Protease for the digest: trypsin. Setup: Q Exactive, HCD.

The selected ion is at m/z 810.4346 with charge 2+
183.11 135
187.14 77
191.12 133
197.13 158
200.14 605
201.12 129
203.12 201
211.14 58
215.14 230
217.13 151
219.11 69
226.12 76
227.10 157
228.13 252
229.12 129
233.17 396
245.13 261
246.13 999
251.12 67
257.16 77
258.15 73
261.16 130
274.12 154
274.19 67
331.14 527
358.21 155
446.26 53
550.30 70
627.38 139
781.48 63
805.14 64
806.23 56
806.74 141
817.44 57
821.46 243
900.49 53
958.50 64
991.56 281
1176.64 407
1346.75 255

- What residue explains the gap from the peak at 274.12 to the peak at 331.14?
  Spacing 57.02 -> glycine (G), residue mass 57.02.

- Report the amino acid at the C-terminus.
  Valine, written V.

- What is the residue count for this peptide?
  Length: 15 residues.

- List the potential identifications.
  C[Carbamidomethyl]IGLGQGIATVFERV - firm

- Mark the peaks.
  y(2) at 274.19, y(4) at 550.30, y(7) at 821.46, y(9) at 991.56, y(11) at 1176.64, y(13) at 1346.75, b(2) at 274.12, b(3) at 331.14, y(2)-NH3 at 257.16, a(2) at 246.13, TV-H2O internal at 183.11, TV internal at 201.12, GLG internal at 228.13

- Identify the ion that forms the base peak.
  m/z: 246.13 | Ion: a(2) | Description: the first 2 residues (CI), charge 1+, minus CO

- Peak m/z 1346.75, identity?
  m/z 1346.75: y(13), the last 13 residues (GLGQGIATVFERV), charge 1+.

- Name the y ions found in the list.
  y2, y4, y7, y9, y11 and y13.

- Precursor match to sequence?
  The error is +2.8 ppm relative to the theoretical m/z of 810.4323.